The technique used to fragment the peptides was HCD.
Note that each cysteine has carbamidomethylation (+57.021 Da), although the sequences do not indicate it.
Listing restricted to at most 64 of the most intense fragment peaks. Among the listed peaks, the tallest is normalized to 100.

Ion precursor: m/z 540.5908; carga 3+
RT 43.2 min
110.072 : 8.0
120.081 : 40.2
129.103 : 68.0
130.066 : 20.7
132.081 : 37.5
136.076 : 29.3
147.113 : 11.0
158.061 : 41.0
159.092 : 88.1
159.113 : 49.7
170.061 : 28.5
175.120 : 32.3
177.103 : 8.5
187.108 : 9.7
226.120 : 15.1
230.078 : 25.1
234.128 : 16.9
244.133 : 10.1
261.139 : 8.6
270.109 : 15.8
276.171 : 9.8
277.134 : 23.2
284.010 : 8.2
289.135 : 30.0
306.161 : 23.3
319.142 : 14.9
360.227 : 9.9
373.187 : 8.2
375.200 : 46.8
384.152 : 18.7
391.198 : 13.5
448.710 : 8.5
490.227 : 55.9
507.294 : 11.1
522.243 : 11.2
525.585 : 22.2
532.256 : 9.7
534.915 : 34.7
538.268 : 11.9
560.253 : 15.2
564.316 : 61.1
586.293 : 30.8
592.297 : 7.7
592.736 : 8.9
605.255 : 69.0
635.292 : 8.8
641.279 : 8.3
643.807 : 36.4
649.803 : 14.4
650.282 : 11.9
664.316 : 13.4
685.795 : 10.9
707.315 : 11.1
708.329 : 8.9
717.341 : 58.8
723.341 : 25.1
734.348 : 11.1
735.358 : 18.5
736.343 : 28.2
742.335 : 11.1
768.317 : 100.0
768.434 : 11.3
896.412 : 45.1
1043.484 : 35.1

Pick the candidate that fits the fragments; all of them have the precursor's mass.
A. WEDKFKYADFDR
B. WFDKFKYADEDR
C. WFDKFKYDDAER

Pick C, WFDKFKYDDAER. The b and y ions that match come to 2 for A, 10 for B and 12 for C.

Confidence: almost certain, 99%
What each peak is:
m/z 120.081: Imm-F
m/z 136.076: Imm-Y
m/z 159.092: Imm-W
m/z 175.120: y1
m/z 276.171: int(KF)
m/z 306.161: a2
m/z 375.200: y3
m/z 391.198: y9^3
m/z 448.710: y7^2
m/z 490.227: y4
m/z 522.243: y8^2
m/z 534.915: parent-NH3^3
m/z 538.268: int(FDKF)
m/z 560.253: b4-NH3
m/z 586.293: y9^2
m/z 605.255: y5
m/z 635.292: y10-NH3^2
m/z 643.807: y10^2
m/z 649.803: b10-H2O^2
m/z 707.315: b5-NH3
m/z 708.329: y11-H2O^2
m/z 717.341: y11^2
m/z 768.317: y6
m/z 896.412: y7
m/z 1043.484: y8